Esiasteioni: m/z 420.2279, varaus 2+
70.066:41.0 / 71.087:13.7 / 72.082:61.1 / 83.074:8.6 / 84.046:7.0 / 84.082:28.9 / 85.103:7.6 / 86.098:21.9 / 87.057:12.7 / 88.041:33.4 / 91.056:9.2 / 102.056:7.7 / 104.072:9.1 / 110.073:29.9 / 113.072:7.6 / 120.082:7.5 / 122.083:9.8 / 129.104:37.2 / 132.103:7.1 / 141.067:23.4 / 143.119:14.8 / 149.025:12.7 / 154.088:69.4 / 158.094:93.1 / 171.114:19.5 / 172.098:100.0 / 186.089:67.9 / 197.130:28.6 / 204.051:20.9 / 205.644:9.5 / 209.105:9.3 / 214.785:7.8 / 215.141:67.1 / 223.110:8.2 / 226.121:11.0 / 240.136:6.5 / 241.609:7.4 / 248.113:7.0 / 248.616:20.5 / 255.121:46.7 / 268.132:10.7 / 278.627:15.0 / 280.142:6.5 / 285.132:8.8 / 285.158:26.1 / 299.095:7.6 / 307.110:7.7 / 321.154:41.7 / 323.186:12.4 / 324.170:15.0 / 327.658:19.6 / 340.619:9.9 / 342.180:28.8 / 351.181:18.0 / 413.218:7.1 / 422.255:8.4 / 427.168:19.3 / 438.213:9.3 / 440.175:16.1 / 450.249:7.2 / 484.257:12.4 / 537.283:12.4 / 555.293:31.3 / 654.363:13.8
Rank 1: NAVAAAHSV - very high, 99%
PTMs: none; Formula: C35H58N12O12; Calculated mass: 838.4297 Da; Precursor mass error: +13.7 ppm; Explained intensity: 32%; Bonds covered: 5 of 8; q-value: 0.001; Order taken from the database: N1-A2, H7-V9
Assignments:
72.082 imm V
87.057 a1
110.073 imm H
158.094 a2
186.089 b2
268.132 b3-NH3
280.142 internal AAH
285.158 b3
324.170 y3-H2O
342.180 y3
351.181 internal AAAH
413.218 y4
484.257 y5
537.283 y6-H2O
555.293 y6
654.363 y7

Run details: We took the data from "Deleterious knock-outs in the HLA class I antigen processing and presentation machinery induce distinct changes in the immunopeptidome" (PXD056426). The sample comes from Homo sapiens. Sample details: strain: HAP1; material: cultured cells; extract: HLA class I immunopeptides (W6/32 immunoprecipitation). No protease was used to prepare these peptides. Acquisition: HCD on Q Exactive HF.